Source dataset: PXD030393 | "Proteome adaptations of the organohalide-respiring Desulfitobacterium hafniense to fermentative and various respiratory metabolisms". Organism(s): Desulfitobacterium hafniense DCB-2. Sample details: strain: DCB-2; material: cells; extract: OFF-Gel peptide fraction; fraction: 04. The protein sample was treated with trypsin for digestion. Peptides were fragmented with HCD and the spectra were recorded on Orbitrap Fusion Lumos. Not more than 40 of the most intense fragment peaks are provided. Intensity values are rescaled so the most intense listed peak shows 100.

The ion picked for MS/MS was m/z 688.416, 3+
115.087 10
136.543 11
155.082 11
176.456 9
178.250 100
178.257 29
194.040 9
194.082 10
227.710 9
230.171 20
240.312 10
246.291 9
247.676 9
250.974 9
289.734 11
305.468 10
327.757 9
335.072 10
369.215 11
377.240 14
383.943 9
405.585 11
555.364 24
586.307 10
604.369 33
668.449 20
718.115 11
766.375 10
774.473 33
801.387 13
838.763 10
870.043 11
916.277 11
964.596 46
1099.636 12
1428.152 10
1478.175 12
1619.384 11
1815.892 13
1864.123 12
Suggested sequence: [TMT6plex]-FLGGLGPLDPQALPLLGR 0.90
Formula: C94[13C]4H160N23[15N]O24; Calculated mass: 2062.2142 Da; Matched intensity: 32%; Bonds covered: 6 of 17; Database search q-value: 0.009; Source protein: Flagellar Assembly Protein A N-terminal region domain-containing protein (Dhaf_4099, B8FTL6); Taxon: Desulfitobacterium hafniense; Observed mass: 2062.226 Da; Stretches of unproven order: L2-G4, L5-G6, P7-D9, P10-A12, P14-R18
Marked peaks: tag ion 230.171, b1 377.240, y5 555.364, b4 604.369, y6 668.449, b6 774.473, y9 964.596, b9 1099.636